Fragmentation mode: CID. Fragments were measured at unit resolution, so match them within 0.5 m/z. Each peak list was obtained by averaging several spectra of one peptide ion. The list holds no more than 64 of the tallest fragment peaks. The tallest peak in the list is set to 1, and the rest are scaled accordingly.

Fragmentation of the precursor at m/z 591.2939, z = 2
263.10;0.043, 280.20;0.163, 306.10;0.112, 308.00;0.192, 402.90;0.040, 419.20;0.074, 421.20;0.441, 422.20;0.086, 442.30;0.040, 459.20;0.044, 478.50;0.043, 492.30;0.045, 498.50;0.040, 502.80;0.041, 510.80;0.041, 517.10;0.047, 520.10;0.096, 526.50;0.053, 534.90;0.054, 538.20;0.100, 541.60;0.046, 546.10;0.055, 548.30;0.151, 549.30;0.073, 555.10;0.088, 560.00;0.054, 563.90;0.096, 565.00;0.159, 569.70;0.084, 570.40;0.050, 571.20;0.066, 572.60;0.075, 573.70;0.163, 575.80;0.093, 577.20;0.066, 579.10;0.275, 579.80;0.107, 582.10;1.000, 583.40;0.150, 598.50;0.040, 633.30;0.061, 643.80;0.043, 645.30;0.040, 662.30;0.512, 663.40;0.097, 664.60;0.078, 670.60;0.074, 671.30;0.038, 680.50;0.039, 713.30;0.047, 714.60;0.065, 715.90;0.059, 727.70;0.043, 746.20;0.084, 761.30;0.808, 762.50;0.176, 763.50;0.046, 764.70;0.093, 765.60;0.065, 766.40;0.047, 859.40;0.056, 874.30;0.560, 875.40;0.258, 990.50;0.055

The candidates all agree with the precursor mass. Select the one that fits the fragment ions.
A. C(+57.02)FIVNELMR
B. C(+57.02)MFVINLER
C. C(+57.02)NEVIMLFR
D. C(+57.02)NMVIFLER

A, that is, C(+57.02)FIVNELMR.

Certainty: 99%
Labelled peaks: 582.10 = prec-H2O++, 761.30 = y6, 874.30 = y7, 662.30 = y5, 421.20 = b3, 875.40 = y7 isotope, 308.00 = b2, 280.20 = a2, 548.30 = y4, 306.10 = y2, 663.40 = y5 isotope, 520.10 = b4, 422.20 = b3 isotope, 746.20 = b6-NH3, 419.20 = y3, 549.30 = y4 isotope, 859.40 = b7-NH3, 990.50 = b8-NH3, 645.30 = y5-NH3